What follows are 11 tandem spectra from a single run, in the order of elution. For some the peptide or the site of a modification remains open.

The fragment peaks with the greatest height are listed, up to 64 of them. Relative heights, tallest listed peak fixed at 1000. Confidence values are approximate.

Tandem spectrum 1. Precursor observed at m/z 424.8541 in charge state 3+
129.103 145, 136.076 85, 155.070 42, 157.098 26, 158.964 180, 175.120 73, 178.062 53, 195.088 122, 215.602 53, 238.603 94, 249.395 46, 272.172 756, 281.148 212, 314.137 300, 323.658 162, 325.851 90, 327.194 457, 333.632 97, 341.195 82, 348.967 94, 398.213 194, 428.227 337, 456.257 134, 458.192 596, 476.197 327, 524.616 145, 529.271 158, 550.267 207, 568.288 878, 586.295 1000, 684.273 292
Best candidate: GHHGSLGTSS[Phospho]PR
Probability correct: 95%
Modifications: phosphorylation on S10 | Chemical formula: C48H78N19O20P | Error: -0.3 ppm | Taxon: Mus musculus | Observed mass: 1271.540 Da | Stretches of unproven order: G1-H2, H3-S5, T8-S10
Marked peaks:
586.295	y6-H3PO4
272.172	y2
458.192	b5-H2O
428.227	y4-H3PO4
476.197	b5
314.137	b3-H2O
684.273	y6
323.658	b7++
529.271	y5-H3PO4
195.088	b2
333.632	y6-H2O++
238.603	b5++
341.195	y3-H3PO4
175.120	y1

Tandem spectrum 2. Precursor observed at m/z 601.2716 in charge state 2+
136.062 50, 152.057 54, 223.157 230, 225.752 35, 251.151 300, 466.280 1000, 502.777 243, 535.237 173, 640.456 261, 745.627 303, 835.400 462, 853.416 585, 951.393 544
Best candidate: HLSGSSS[Phospho]PPPR
Probability correct: 45%
Alternative assignments: HLSGS[Phospho]SSPPPR 5%; HLSGSS[Phospho]SPPPR 5%
Same sequence; the site is what is uncertain.
Observed mass: 1200.529 Da
Marked peaks, taking the likeliest candidate:
466.280	y4
853.416	y9-H3PO4
951.393	y9
251.151	b2
223.157	a2

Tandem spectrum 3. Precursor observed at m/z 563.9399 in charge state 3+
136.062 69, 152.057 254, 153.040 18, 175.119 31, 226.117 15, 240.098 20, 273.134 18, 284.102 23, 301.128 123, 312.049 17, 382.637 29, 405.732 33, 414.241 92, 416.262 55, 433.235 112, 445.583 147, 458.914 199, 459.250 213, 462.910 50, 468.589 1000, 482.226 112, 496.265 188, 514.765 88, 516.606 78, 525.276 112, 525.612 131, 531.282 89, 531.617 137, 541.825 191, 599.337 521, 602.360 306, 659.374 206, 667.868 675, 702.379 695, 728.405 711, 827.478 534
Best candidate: STS[Phospho]HDRVPQSVQIR
Probability correct: 80%
Alternative assignments: S[Phospho]TSHDRVPQSVQIR 15%
Same sequence; the site is what is uncertain.
Taxon: Mus musculus | Observed mass: 1688.798 Da
Marked peaks, taking the likeliest candidate:
702.379	y12-H3PO4++
667.868	y11++
827.478	y7
599.337	y10++
602.360	y5
541.825	y9++
445.583	y11+++
531.617	prec-H3PO4+++ iso1
414.241	y7++
531.282	prec-H3PO4+++
416.262	y3
175.119	y1
382.637	b6++
226.117	internal PQ

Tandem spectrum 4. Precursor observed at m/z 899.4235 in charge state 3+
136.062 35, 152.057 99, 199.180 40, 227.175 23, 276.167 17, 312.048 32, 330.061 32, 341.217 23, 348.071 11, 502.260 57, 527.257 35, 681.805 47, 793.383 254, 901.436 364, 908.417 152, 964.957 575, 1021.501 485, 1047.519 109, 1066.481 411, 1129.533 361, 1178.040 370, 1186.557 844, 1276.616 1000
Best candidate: LINSELGS[Phospho]PSRADPLSADYQPETR
Probability correct: 65%
Alternative assignments: LINSELGSPS[Phospho]RADPLSADYQPETR 25%
Same sequence; the site is what is uncertain.
Taxon: Mus musculus | Observed mass: 2695.249 Da
Marked peaks, taking the likeliest candidate:
1276.616	y11
1186.557	y22-H3PO4++
964.957	y18-H3PO4++
1021.501	y19-H3PO4++
1066.481	y9
1129.533	y21-H3PO4++
793.383	y6
908.417	y7
502.260	y4
199.180	a2
527.257	internal PSRAD
227.175	b2
341.217	b3
276.167	y2

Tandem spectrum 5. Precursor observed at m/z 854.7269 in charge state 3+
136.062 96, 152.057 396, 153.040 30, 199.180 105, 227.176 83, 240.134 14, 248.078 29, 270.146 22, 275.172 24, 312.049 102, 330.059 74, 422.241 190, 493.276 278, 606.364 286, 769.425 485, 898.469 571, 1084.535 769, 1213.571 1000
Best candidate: LLSTVDQES[Phospho]PAQEDAEYLAFQK
Probability correct: 70%
Alternative assignments: LLS[Phospho]TVDQESPAQEDAEYLAFQK 15%; LLST[Phospho]VDQESPAQEDAEYLAFQK 5%
Same sequence; the site is what is uncertain.
Taxon: Mus musculus | Observed mass: 2561.159 Da
Marked peaks, taking the likeliest candidate:
1213.571	y10
1084.535	y9
898.469	y7
769.425	y6
606.364	y5
493.276	y4
422.241	y3
199.180	a2
227.176	b2
275.172	y2

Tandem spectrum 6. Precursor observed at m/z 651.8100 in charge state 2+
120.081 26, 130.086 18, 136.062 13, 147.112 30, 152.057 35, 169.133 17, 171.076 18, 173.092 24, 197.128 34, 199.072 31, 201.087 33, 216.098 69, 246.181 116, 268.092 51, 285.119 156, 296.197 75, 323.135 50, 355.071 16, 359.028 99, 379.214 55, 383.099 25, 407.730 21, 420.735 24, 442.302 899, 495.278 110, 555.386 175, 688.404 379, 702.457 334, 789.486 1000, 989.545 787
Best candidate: TNS[Phospho]MSFLPVVK
Probability correct: 99%
Modifications: phosphorylation on S3 | Chemical formula: C55H92N13O19PS | Error: -2.8 ppm | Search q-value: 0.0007 | Taxon: Mus musculus | Observed mass: 1301.605 Da | Stretches of unproven order: T1-N2, P8-V9
Marked peaks:
789.486	y7
442.302	y4
989.545	y9-H3PO4
702.457	y6
555.386	y5
285.119	b3-H3PO4
246.181	y2
495.278	y9-H3PO4++
296.197	internal PVV
216.098	b2
197.128	internal PV
199.072	b2-NH3
147.112	y1
120.081	imm(F)
383.099	b3
130.086	y1-NH3
169.133	internal PV-CO

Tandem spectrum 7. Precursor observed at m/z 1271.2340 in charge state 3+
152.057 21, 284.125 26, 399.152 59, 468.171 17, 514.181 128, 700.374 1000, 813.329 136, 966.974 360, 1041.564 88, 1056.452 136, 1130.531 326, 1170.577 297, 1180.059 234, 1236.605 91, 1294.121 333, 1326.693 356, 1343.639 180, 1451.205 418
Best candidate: ADPGEDDLGGTVDIVES[Phospho]EPENEHGVELLDPNNSIR
Probability correct: 90%
Modifications: phosphorylation on S17 | Chemical formula: C155H244N43O67P | Error: +1.5 ppm | Taxon: Mus musculus | Observed mass: 3810.680 Da | Stretches of unproven order: A1-P3, G4-L8, G9-E18, P19-H23, G24-E26, L27-D29, P30-R35
Marked peaks:
700.374	y6
1451.205	y27-H3PO4++
966.974	y17++
1326.693	y12
1294.121	y23-H3PO4++
1130.531	y20-H3PO4++
1180.059	y21-H3PO4++
1343.639	y24-H3PO4++
813.329	b8
514.181	internal PGEDD
1236.605	y22-H3PO4++
1041.564	y9
399.152	internal DPGE
284.125	b3

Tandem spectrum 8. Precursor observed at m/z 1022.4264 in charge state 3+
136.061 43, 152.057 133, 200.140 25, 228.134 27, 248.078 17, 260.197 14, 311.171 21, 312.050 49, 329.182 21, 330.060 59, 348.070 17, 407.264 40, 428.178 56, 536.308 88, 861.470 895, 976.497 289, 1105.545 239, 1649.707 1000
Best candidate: NLTANDPSQDYVAS[Phospho]DC[Carbamidomethyl]EEDPEVEFLK
Probability correct: 70%
Alternative assignments: NLTANDPS[Phospho]QDYVASDC[Carbamidomethyl]EEDPEVEFLK 10%; NLTANDPSQDY[Phospho]VASDC[Carbamidomethyl]EEDPEVEFLK 5%
Same sequence; the site is what is uncertain.
Taxon: Mus musculus | Observed mass: 3064.257 Da
Marked peaks, taking the likeliest candidate:
1649.707	y14-H3PO4
861.470	y7
976.497	y8
1105.545	y9
536.308	y4
428.178	internal DPSQ
407.264	y3
228.134	b2
200.140	a2
311.171	b3-H2O
329.182	b3
260.197	y2

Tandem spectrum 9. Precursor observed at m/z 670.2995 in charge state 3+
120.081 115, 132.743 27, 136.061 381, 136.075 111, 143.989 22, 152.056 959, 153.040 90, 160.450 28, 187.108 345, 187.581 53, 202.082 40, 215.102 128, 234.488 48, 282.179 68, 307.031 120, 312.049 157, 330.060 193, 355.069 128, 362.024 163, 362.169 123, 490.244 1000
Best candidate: DVFASYLNSNIQS[Phospho]PSMR
Probability correct: 55%
Observed mass: 2007.877 Da
Marked peaks:
490.244	y4
187.108	a2
215.102	b2
362.169	b3
120.081	imm(F)
136.075	imm(Y)
202.082	internal NS

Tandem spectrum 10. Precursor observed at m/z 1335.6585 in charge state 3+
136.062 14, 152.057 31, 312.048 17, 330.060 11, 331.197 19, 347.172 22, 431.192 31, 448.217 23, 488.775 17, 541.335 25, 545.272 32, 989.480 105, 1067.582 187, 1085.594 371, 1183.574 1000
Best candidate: QAFTPSSTMMEVFLQEKPPAVATSTAAPPPPSS[Phospho]PLPSK
Probability correct: 45%
Alternative assignments: QAFTPSSTMMEVFLQEKPPAVATSTAAPPPPS[Phospho]SPLPSK 10%
Same sequence; the site is what is uncertain.
Observed mass: 4003.954 Da
Marked peaks, taking the likeliest candidate:
1183.574	y11
1085.594	y11-H3PO4
989.480	y9
545.272	b5
431.192	b4-NH3
541.335	y5
448.217	b4
347.172	b3
331.197	y3

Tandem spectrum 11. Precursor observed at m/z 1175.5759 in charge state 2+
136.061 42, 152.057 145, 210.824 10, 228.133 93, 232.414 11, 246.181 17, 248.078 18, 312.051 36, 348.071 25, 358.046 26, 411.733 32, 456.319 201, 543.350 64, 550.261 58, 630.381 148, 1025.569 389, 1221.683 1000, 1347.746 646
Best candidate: VQMTSLGSTGS[Phospho]PVFTFSSPIVK
Probability correct: 65%
Alternative assignments: VQMTSLGS[Phospho]TGSPVFTFSSPIVK 10%; VQMTS[Phospho]LGSTGSPVFTFSSPIVK 5%; VQMTSLGST[Phospho]GSPVFTFSSPIVK 5%
Same sequence; the site is what is uncertain.
Taxon: Mus musculus | Observed mass: 2349.137 Da
Marked peaks, taking the likeliest candidate:
1221.683	y11
1347.746	y13-H3PO4
1025.569	y9
456.319	y4
630.381	y6
228.133	b2
543.350	y5
246.181	y2

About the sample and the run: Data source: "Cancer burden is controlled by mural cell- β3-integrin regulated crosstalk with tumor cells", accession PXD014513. The biological source of the sample is Mus musculus. Experimental condition: extract: TiO2 phosphopeptide enrichment. Protease used: trypsin. The mass spectrometer was Q Exactive Plus.